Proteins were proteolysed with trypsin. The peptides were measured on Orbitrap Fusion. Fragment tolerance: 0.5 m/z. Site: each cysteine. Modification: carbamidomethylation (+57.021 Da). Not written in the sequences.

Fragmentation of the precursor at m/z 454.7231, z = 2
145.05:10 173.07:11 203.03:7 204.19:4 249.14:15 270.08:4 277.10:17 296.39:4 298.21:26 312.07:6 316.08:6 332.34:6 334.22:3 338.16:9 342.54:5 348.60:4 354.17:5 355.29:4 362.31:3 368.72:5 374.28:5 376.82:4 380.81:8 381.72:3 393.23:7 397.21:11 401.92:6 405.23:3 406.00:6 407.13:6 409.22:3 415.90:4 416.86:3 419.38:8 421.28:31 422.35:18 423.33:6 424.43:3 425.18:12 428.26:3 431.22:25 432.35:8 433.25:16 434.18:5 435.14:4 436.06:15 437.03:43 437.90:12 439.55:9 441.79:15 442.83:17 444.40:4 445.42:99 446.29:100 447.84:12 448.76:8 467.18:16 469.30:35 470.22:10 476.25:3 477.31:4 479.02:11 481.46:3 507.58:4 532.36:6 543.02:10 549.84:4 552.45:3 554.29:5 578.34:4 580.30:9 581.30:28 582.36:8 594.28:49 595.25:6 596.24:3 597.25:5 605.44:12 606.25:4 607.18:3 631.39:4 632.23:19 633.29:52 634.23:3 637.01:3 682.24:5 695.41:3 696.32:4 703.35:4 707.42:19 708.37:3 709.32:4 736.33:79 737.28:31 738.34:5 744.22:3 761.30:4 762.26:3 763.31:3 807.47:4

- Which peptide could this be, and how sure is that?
  TAMESLEK
P(correct): 95%

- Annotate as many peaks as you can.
  145.05: a2
173.07: b2
433.25: b4
434.18: b4 M+1
445.42: precursor-H2O^2
476.25: y4
605.44: y5
606.25: y5 M+1
633.29: b6
634.23: b6 M+1
736.33: y6
737.28: y6 M+1
807.47: y7

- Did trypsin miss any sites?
  There are none.

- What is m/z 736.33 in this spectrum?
  The peak at m/z 736.33 is the ion y6, which here means the last 6 residues (MESLEK), charge 1+.

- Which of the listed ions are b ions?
  b2, b4 and b6.